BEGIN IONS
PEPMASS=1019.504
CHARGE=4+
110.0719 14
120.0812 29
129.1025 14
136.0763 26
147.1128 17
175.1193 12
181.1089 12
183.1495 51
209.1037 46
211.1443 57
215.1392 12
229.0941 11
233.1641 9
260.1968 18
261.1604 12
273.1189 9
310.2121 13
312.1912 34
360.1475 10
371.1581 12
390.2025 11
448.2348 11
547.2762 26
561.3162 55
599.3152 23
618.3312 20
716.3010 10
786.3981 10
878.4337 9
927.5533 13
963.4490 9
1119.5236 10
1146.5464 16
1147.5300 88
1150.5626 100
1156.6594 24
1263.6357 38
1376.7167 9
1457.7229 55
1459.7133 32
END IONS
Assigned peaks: y1 (147.1128), y2 (260.1968), y5 (547.2762), y9 (963.4490), y11 (1147.5300), y15^2+ (786.3981), b2 (209.1037), b5 (448.2348), b6 (561.3162), b7 (618.3312), b12 (1150.5626), b13 (1263.6357), b14 (1376.7167), y1-H2O (129.1025), a2 (181.1089), IP-CO internal (183.1495), IP internal (211.1443), LT internal (215.1392), NN internal (229.0941), SQG internal (273.1189), PLT internal (312.1912), PSGE internal (371.1581), Imm-H (110.0719), Imm-F (120.0812), Imm-Y (136.0763)
Hits: {"HAPAAIGPYSQGIIVNNMFYSSGQIPLTPSGEMVN[+0.9840]GDIK": "favoured, 65%", "HAPAAIGPYSQGIIVNNMFYSSGQIPLTPSGEMVNGDIK isolated at M+1": "outside chance, 5%", "HAPAAIGPYSQGIIVN[+0.9840]NMFYSSGQIPLTPSGEMVNGDIK": "outside chance, 5%"}
Precursor neutral mass: 4073.987 Da

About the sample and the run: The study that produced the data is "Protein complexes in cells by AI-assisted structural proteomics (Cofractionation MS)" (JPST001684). The sample was taken from Bacillus subtilis subsp. subtilis str. 168. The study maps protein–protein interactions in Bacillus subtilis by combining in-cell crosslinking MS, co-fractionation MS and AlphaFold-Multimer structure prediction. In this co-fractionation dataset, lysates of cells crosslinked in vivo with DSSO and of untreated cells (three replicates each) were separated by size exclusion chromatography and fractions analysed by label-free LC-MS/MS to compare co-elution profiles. Sample details: strain: 168. Digested with trypsin. The mass spectrometer was Q Exactive.